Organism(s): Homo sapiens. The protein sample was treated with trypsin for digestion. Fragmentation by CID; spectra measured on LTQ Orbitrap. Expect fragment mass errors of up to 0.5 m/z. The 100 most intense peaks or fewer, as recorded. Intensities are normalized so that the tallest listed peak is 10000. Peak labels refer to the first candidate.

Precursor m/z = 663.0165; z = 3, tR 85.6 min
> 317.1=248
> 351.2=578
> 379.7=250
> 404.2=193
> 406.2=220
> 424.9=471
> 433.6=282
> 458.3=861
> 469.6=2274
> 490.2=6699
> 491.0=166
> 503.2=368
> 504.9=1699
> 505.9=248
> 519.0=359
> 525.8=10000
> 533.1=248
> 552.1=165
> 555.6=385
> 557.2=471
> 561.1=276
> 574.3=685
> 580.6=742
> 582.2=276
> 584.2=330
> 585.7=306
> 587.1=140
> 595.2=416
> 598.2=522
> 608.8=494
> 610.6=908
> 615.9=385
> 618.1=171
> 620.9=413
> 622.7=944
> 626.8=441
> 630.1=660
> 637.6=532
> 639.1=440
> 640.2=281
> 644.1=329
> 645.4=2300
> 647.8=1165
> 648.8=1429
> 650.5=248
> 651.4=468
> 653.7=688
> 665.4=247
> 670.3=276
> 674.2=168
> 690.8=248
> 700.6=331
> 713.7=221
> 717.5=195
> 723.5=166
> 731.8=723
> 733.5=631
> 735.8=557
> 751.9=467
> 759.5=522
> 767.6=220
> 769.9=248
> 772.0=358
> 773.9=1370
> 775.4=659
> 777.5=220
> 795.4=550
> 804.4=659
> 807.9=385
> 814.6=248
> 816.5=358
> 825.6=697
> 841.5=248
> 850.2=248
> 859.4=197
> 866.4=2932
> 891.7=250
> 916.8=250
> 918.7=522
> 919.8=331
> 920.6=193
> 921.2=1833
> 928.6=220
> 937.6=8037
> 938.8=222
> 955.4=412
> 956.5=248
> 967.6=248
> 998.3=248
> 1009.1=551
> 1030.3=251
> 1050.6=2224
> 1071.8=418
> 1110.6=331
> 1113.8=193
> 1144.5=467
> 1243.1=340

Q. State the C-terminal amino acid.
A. K (lysine).

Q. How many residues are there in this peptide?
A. 17 residues long.

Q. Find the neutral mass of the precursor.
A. 1986.028 Da, obtained as 3 × (m/z − 1.00728).

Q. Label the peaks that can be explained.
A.
  622.7 b5
  921.2 b16++
  469.6 y8++ or b8++
  525.8 b9++ or y9++
  1050.6 b9 or y9

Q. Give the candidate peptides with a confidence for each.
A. LEHIEEVSLFGKSELEK
Match confidence: 85%